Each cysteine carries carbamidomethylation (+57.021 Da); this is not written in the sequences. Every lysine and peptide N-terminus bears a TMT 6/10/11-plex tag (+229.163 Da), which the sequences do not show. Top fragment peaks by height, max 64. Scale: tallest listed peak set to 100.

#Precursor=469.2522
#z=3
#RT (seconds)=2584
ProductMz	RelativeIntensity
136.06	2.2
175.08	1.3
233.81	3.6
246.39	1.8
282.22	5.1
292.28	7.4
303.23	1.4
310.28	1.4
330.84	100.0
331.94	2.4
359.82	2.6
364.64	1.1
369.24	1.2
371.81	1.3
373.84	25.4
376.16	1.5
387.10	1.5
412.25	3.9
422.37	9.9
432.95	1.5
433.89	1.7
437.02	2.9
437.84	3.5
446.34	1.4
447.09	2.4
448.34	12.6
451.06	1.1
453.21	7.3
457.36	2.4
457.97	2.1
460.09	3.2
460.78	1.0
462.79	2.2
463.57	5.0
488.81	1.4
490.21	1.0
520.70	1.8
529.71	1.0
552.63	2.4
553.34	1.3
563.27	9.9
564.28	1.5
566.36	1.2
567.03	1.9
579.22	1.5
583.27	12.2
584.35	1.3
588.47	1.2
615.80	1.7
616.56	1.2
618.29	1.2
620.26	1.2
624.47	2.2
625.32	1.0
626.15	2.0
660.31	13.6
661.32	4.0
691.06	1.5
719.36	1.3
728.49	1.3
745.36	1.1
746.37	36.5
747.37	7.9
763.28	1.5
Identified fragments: y5 563.27, y5^2 282.22, y6 660.31, y6^2 330.84, y7^2 412.25, b3 583.27, b3^2 292.28, b4 746.37, b4^2 373.84, b5^2 422.37, y4-18 448.34, Imm-Y 136.06, y5 13C 564.28, b3 13C 584.35, y6 13C 661.32, b4 13C 747.37
Leading candidate: TDHYPPPPPR (confidence 0.99)
Calculated mass: 1404.7353 Da; Error: -0.4 ppm; Share of listed intensity explained: 74%; Backbone bonds with an ion: 3 of 9; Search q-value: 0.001; From protein: RRM domain-containing protein (PAPYR_5114, A0ABQ8UIK3); Residues: 507-516; Precursor neutral mass: 1404.735 Da

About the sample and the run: The sample under study is from Paratrimastix pyriformis. The sample was digested using trypsin. Fragmentation: CID; instrument: Orbitrap Fusion. The fragment scans are low resolution (about ±0.5 m/z).